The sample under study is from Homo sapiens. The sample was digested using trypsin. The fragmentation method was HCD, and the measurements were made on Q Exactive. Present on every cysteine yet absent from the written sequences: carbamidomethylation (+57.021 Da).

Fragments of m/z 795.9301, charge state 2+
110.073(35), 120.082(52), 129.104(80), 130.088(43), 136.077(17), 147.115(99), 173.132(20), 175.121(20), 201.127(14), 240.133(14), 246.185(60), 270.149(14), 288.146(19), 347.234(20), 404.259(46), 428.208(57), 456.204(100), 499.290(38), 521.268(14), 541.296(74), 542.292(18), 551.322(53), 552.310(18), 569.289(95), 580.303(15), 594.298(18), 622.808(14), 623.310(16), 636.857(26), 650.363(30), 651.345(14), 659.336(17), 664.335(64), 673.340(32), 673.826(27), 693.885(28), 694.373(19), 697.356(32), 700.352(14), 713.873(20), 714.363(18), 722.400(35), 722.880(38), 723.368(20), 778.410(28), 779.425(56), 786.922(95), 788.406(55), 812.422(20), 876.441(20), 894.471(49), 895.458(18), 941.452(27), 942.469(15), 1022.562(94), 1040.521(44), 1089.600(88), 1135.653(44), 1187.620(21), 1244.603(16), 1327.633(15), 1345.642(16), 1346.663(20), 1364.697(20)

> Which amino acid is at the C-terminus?
Lysine, symbol K.

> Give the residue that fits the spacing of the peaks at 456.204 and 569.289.
The spacing comes out at 113.085. That corresponds to leucine or isoleucine (L/I), residue mass 113.084.

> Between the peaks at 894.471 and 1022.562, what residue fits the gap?
Here the gap is 128.091, a match for lysine (K) with its residue mass of 128.095.

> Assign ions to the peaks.
immonium H (110.07), immonium F (120.08), y1-H2O (129.10), y1-NH3 (130.09), y1 (147.12), int. TV-CO (173.13), int. TV (201.13), y2 (246.19), y3 (347.23), y4 (404.26), a5 (428.21), b5 (456.20), a6 (541.30), y5 (551.32), b6 (569.29), b11²⁺ (594.30), b12²⁺ (622.81), b12²⁺ M+1 (623.31), y11²⁺ (636.86), b13-H2O²⁺ (664.34), b13²⁺ (673.34), y13²⁺ (693.89), b14-H2O²⁺ (713.87), b14-NH3²⁺ (714.36), y14²⁺ (722.40), b14²⁺ (722.88), y7 (779.43), p-H2O²⁺ (786.92), b8 (812.42), y8-H2O (876.44), y8 (894.47), b9 (941.45), y9 (1022.56), b10 (1040.52), y10 (1135.65), b11 (1187.62), b12 (1244.60), b13-H2O (1327.63), b13 (1345.64)

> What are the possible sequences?
FGGGHIKDEVFGTVK, 0.99